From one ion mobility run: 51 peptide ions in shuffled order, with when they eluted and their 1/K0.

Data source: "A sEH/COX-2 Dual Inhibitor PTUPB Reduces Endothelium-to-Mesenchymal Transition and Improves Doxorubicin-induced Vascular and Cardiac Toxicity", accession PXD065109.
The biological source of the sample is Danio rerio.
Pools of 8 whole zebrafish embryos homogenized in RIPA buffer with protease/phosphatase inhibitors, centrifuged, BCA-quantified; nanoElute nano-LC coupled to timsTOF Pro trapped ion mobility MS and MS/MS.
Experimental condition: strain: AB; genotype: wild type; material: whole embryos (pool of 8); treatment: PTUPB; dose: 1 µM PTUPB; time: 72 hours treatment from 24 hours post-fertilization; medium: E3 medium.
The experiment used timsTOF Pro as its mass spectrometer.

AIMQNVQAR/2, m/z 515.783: 24.7 min, 1/K0 0.811
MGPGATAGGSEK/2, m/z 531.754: 18.5 min, 1/K0 0.830
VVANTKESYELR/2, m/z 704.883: 24.8 min, 1/K0 0.994
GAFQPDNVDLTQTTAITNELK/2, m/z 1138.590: 60.2 min, 1/K0 1.219
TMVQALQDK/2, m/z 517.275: 27.9 min, 1/K0 0.828
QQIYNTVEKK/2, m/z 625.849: 21.9 min, 1/K0 0.924
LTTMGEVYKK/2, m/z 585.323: 25.5 min, 1/K0 0.906
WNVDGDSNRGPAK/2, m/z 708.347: 23.4 min, 1/K0 0.948
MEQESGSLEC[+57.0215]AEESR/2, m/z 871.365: 24.8 min, 1/K0 1.005
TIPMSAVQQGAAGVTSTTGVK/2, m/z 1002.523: 54.1 min, 1/K0 1.132
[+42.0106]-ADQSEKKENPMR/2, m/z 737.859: 19.5 min, 1/K0 0.969
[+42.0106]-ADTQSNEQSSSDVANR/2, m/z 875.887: 20.8 min, 1/K0 1.034
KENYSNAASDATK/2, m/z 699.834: 18.6 min, 1/K0 0.913
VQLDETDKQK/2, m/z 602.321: 19.4 min, 1/K0 0.903
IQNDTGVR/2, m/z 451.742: 18.1 min, 1/K0 0.768
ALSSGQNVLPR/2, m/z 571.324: 29.5 min, 1/K0 0.876
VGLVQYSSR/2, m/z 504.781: 28.4 min, 1/K0 0.818
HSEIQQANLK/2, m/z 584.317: 21.3 min, 1/K0 0.894
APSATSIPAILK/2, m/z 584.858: 62.2 min, 1/K0 0.890
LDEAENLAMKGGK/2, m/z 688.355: 26.3 min, 1/K0 0.945
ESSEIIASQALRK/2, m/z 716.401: 29.4 min, 1/K0 0.999
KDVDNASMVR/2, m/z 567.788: 20.2 min, 1/K0 0.849
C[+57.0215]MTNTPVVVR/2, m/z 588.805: 29.5 min, 1/K0 0.851
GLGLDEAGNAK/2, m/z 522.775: 26.8 min, 1/K0 0.825
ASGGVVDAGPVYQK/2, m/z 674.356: 27.8 min, 1/K0 0.925
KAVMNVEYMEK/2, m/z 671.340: 29.5 min, 1/K0 0.970
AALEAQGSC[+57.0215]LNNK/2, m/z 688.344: 24.2 min, 1/K0 0.951
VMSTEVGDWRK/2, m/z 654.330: 29.0 min, 1/K0 0.932
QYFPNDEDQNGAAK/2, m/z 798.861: 25.6 min, 1/K0 0.988
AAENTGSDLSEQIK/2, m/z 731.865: 26.6 min, 1/K0 0.965
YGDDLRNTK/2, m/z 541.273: 19.6 min, 1/K0 0.831
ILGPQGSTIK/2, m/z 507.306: 27.7 min, 1/K0 0.815
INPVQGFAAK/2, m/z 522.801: 33.6 min, 1/K0 0.829
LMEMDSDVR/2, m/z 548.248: 29.1 min, 1/K0 0.856
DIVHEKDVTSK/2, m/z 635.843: 20.9 min, 1/K0 0.902
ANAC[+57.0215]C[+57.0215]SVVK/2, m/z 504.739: 19.5 min, 1/K0 0.815
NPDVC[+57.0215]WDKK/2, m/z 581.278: 24.3 min, 1/K0 0.845
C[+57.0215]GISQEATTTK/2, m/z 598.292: 20.6 min, 1/K0 0.888
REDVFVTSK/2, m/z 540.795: 24.2 min, 1/K0 0.830
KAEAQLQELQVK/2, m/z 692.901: 29.4 min, 1/K0 0.964
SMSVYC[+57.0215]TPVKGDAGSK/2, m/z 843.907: 27.0 min, 1/K0 1.029
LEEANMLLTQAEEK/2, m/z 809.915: 57.6 min, 1/K0 1.028
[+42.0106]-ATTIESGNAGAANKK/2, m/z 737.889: 23.1 min, 1/K0 1.011
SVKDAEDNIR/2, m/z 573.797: 20.3 min, 1/K0 0.872
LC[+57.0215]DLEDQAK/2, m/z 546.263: 24.1 min, 1/K0 0.837
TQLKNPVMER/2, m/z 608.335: 26.0 min, 1/K0 0.885
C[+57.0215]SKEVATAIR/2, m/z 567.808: 21.0 min, 1/K0 0.866
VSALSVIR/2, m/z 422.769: 35.0 min, 1/K0 0.764
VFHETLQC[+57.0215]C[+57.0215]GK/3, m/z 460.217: 24.3 min, 1/K0 0.734
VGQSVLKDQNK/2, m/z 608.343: 20.3 min, 1/K0 0.914
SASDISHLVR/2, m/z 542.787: 28.5 min, 1/K0 0.839